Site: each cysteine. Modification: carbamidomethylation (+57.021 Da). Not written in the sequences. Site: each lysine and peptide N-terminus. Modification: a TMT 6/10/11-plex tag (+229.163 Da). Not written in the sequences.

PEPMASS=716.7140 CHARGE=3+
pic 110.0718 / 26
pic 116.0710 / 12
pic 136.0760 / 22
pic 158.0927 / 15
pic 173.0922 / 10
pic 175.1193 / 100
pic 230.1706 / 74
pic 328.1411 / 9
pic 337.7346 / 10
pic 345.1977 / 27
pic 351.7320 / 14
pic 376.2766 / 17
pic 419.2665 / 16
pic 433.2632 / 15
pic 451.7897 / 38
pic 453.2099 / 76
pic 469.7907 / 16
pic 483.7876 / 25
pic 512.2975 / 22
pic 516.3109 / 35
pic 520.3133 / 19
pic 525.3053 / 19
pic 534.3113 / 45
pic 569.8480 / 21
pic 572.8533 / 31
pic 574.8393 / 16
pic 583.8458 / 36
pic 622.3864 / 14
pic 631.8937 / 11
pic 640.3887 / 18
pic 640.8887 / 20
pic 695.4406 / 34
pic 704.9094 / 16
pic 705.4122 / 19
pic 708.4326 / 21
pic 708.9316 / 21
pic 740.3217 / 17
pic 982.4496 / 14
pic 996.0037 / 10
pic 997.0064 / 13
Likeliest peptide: DKYTTVLETADYDR [99%]
Chemical formula: C89[13C]8H152N20[15N]2O32; Monoisotopic mass: 2147.1152 Da; Error: +2.3 ppm; Matched intensity: 60%; Bond coverage: 10 of 13; Organism: Mus musculus; Observed mass: 2147.120 Da
Matched peaks: imm. Y 136.0760 | y1-NH3 158.0927 | internal TA 173.0922 | y1 175.1193 | whole tag 230.1706 | b1 345.1977 | b2 2+ 351.7320 | b3 2+ 433.2632 | y3 453.2099 | b4 2+ 483.7876 | b5-H2O 2+ 525.3053 | b5 2+ 534.3113 | b6-H2O 2+ 574.8393 | b6 2+ 583.8458 | b7 2+ 640.3887 | b7 2+ isotope 640.8887 | b8 2+ 704.9094 | b8 2+ isotope 705.4122 | y6 740.3217 | y8 982.4496

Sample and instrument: Species: Mus musculus. Experimental condition: strain: C57BL/6 background; material: tibialis anterior muscle; health: mixed: healthy and Duchenne muscular dystrophy models; time: 80 weeks of age; multiplexed genotypes: wild type, mdx, mdx52 (3 mice each); fraction: IEF fraction 40. The enzyme used for digestion was trypsin. Instrument: Q Exactive, HCD.